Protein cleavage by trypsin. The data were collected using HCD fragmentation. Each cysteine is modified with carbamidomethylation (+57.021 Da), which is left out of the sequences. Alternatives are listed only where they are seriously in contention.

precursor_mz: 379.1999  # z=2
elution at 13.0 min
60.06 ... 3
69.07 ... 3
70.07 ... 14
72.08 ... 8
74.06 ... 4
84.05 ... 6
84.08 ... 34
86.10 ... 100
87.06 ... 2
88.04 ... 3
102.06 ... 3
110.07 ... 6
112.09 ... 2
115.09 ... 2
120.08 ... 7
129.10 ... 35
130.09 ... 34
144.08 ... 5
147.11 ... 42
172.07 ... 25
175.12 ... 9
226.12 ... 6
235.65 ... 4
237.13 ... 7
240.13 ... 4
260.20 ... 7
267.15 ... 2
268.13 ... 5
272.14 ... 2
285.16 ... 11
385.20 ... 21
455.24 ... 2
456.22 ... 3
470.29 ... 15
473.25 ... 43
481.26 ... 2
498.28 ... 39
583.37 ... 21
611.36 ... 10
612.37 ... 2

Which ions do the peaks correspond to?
[(175.12, "y1 +R"), (473.25, "y4 +PSN"), (237.13, "y4++"), (172.07, "b2 +NG"), (285.16, "b3 +I"), (272.14, "y2-NH3"), (455.24, "y4-H2O"), (456.22, "y4-NH3"), (267.15, "b3-H2O"), (268.13, "b3-NH3"), (87.06, "a1"), (144.08, "a2"), (70.07, "P immonium"), (86.10, "L/I immonium"), (112.09, "R-NH3 immonium")]

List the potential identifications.
NGIPSNR (0.90)

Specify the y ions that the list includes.
y1 and y4.

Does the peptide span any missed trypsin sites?
No site was missed.

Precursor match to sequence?
By calculation the m/z is 379.2012, which means an error of -3.4 ppm.

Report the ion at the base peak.
Assignment for m/z 86.10: L/I immonium, i.e. the immonium ion of leucine or isoleucine.